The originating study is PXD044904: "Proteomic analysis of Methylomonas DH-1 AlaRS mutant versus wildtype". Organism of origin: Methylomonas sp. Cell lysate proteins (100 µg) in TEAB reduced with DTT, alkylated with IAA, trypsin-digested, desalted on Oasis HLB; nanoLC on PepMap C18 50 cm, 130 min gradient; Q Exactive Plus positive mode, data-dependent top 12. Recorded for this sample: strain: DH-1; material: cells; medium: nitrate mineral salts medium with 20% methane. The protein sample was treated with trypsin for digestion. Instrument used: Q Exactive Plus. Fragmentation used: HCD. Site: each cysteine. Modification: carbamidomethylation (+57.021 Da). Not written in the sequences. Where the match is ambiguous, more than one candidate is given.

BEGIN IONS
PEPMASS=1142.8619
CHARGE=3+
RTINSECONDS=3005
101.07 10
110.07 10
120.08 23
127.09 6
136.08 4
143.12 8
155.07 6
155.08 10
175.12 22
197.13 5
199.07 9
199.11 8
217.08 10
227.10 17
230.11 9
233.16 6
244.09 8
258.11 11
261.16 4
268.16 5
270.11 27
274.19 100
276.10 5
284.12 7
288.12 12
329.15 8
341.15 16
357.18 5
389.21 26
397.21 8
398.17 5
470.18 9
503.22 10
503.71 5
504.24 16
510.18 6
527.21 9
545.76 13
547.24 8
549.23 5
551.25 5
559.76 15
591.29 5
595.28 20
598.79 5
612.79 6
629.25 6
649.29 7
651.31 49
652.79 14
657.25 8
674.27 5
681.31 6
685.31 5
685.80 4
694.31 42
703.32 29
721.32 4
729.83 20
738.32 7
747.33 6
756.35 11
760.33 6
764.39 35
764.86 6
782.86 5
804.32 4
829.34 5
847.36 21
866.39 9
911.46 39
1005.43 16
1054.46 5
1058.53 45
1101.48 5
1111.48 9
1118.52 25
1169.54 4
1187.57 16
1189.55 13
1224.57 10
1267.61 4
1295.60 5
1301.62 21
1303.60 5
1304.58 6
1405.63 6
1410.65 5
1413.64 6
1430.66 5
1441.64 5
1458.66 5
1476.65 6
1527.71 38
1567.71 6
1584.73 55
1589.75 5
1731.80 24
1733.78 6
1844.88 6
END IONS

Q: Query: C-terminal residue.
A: Arginine (R).

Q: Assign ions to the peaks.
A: 175.12 y(1) +R, 274.19 y(2) +V, 389.21 y(3) +D, 504.24 y(4) +D, 651.31 y(5) +F, 764.39 y(6) +I, 911.46 y(7) +F, 1058.53 y(8) +F, 1187.57 y(9) +E, 1301.62 y(10) +N, 1430.66 y(11) +E, 1527.71 y(12) +P, 1584.73 y(13) +G, 1731.80 y(14) +F, 1844.88 y(15) +L, 591.29 b(5), 738.32 b(6) +M[Oxidation], 866.39 b(7) +Q, 1054.46 b(9) +ST, 1111.48 b(10) +G, 1224.57 b(11) +I, 612.79 b(11)++, 1295.60 b(12) +A, 756.35 b(14)++ +DT, 1413.64 y(11)-NH3, 1567.71 y(13)-NH3, 547.24 b(10)-H2O++, 782.86 b(15)-H2O++, 1267.61 a(12), 127.09 internal-GP-CO, 155.08 internal-GP, 199.07 internal-DT-H2O, 199.11 internal-PE-CO, 217.08 internal-DT, 227.10 internal-PE, 233.16 internal-LF-CO, 244.09 internal-EN, 261.16 internal-LF, 270.11 internal-ADT-H2O, 276.10 internal-M[Oxidation]Q, 284.12 internal-GPE, 288.12 internal-ADT, 341.15 internal-PEN, 398.17 internal-GPEN, 101.07 imm. Q, 120.08 imm. F, 136.08 imm. Y

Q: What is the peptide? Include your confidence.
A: RAEAYM[Oxidation]QSTGIADTALFGPENEFFIFDDVR
Posterior probability: 0.90
Next best: none in contention